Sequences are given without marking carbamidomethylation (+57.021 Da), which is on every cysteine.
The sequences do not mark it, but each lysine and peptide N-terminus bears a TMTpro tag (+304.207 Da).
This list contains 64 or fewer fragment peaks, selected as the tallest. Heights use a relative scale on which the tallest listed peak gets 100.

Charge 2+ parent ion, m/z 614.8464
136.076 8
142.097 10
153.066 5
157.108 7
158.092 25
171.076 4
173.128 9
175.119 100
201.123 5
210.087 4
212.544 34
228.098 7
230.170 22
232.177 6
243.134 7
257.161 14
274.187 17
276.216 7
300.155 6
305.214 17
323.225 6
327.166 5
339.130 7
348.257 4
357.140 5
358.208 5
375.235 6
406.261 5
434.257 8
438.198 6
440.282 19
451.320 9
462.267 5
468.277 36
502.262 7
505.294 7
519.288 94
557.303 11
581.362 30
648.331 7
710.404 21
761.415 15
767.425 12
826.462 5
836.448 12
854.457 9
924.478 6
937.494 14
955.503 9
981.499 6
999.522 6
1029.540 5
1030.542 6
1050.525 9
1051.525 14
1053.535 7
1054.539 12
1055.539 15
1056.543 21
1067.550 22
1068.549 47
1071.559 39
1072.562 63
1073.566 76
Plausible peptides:
* YLEGSTVR [0.99]
PTMs: only the fixed ones | Chemical formula: C48[13C]7H90N12[15N]2O17 | Precursor error: -0.1 ppm | Share of listed intensity explained: 50% | Order not shown by the fragments: none
Peak labels:
mz,ion
136.08,immonium Y
157.11,y(1)-H2O+
158.09,y(1)-NH3+
173.13,internal TV-CO
175.12,y(1)+
201.12,internal TV
243.13,internal LE
257.16,y(2)-NH3+
274.19,y(2)+
300.16,internal LEG
305.21,whole tag
358.21,y(3)-NH3+
375.24,y(3)+
440.28,a(1)+
462.27,y(4)+
468.28,b(1)+
502.26,y(5)-NH3+
519.29,y(5)+
581.36,b(2)+
648.33,y(6)+
710.40,b(3)+
761.42,y(7)+
767.43,b(4)+
826.46,a(5)+
836.45,b(5)-H2O+
854.46,b(5)+
937.49,b(6)-H2O+
955.50,b(6)+

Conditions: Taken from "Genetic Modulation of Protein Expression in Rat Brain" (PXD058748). Sample origin: Rattus norvegicus. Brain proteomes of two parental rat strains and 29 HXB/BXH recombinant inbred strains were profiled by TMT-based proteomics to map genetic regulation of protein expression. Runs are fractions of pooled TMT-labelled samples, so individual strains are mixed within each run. The proteins had been digested by trypsin. Run on Orbitrap Fusion, fragmented with HCD.